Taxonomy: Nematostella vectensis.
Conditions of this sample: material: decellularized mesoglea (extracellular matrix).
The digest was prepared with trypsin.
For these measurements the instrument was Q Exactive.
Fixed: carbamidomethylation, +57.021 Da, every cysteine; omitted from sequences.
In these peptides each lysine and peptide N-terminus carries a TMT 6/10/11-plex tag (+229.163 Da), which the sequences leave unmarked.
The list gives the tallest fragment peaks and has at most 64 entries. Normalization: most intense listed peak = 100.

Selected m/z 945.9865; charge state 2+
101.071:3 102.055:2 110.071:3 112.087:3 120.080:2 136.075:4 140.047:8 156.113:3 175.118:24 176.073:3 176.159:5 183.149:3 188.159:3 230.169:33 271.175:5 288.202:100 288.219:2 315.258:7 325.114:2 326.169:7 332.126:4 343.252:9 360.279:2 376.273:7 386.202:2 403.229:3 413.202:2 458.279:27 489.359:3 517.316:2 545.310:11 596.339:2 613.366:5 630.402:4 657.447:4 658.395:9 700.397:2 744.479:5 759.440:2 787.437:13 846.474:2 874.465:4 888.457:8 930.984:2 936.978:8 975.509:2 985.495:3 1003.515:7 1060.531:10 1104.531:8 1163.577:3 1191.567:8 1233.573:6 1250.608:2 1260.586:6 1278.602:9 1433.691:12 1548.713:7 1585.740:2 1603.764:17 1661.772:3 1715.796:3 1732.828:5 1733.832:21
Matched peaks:
175.118: y1
288.202: y2
403.229: y3
613.366: y5
700.397: y6
888.457: y8
1104.531: y10
1233.573: y11
1433.691: y13
1548.713: y14
343.252: b1
458.279: b2
545.310: b3
658.395: b4
787.437: b5
874.465: b6
1003.515: b7
1060.531: b8
1191.567: b9
1278.602: b10
1603.764: b13
271.175: y2-NH3
386.202: y3-NH3
596.339: y5-NH3
985.495: b7-H2O
1260.586: b10-H2O
315.258: a1
517.316: a3
630.402: a4
759.440: a5
846.474: a6
975.509: a7
1163.577: a9
1250.608: a10
936.978: p-H2O^2+
326.169: int(PLD)
413.202: int(SPLD)
102.055: imm(E)
112.087: imm(R-NH3)
230.169: whole tag
First choice: LDSIESEGMSPLDLR (99%)
Mods: only the fixed ones | Elemental formula: C77[13C]4H136N19[15N]O29S | Bonds covered: 13 of 14 | Taxon: Nematostella vectensis | Residues whose order the peaks leave open: P11-L12